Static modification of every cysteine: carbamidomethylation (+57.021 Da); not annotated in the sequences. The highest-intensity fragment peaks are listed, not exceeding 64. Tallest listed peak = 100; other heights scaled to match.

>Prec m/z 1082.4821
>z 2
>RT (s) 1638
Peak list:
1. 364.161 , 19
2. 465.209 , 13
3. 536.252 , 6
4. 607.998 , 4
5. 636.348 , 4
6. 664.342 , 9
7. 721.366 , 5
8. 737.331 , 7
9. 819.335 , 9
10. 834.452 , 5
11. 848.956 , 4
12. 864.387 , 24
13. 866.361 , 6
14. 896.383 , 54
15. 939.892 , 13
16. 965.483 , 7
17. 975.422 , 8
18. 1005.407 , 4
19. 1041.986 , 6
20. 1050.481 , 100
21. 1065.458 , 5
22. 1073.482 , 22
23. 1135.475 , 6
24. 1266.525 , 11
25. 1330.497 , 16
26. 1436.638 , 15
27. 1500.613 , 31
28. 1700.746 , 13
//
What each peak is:
prec-CH4SO++ 1050.481
y17++ 896.383
y14 1500.613
prec-H2O++ 1073.482
y3 364.161
y12 1330.497
y4 465.209
y18++ 939.892
y15++ 819.335
b7 664.342
y19++ 975.422
y7 737.331
b10 965.483
y11-CH4SO 1135.475
y8 866.361
y5 536.252
b8 721.366
b9 834.452
a7 636.348
Leading candidate: TIASPGHGIMAM[+15.9949]DESNATCGK, 95%
Mods: oxidation on M12
Monoisotopic mass: 2162.9395 Da
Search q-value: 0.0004
Stretches of unproven order: T1-I2, P5-G6, A11-D13, S15-N16, C19-K21

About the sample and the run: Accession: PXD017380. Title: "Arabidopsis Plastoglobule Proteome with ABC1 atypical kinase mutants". The sample under study is from Arabidopsis thaliana. Experimental condition: strain: Col-0; time: 2.5 weeks growth; medium: soil, 16 hour photoperiod. Enzyme used for proteolysis: trypsin. The instrument in this experiment was Q Exactive.